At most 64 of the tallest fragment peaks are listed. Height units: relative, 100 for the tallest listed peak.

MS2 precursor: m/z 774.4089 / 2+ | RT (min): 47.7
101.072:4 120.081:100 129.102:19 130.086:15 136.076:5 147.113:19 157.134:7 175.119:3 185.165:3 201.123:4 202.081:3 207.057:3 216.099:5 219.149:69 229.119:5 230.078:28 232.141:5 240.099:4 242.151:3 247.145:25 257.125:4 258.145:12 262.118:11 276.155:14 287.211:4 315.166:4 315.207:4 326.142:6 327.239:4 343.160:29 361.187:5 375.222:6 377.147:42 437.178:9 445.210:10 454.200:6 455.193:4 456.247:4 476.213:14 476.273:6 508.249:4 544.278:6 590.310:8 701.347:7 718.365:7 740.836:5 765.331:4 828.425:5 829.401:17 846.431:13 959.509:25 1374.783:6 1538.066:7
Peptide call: VFNDLIQQNTVEK [near certain, 99%]
Calculated monoisotopic mass: 1546.7991 Da
Intensity explained: 83%
From protein: Uncharacterized protein (FUT82_03980, A0A0B7GXF1)
Observed mass: 1546.803 Da
Order not shown by the fragments: V1-F2
Fragment assignments: immonium Q = 101.07, immonium F = 120.08, y1-H2O = 129.10, y1-NH3 = 130.09, y1 = 147.11, internal TV = 201.12, internal ND-CO = 202.08, internal NT = 216.10, a2 = 219.15, internal DL = 229.12, internal ND = 230.08, internal IQ = 242.15, b2 = 247.15, internal QQ = 257.13, y2-H2O = 258.15, internal FN = 262.12, y2 = 276.16, internal NTV = 315.17, internal NDL = 343.16, b3 = 361.19, y3 = 375.22, internal FND = 377.15, internal NDLI = 456.25, b4 = 476.21, y4 = 476.27, y5 = 590.31, y6-NH3 = 701.35, y6 = 718.37, y7-H2O = 828.43, y7-NH3 = 829.40, y7 = 846.43, y8 = 959.51

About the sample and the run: The sample: material: cell pellet. Protein cleavage by trypsin. Instrument used: Q Exactive.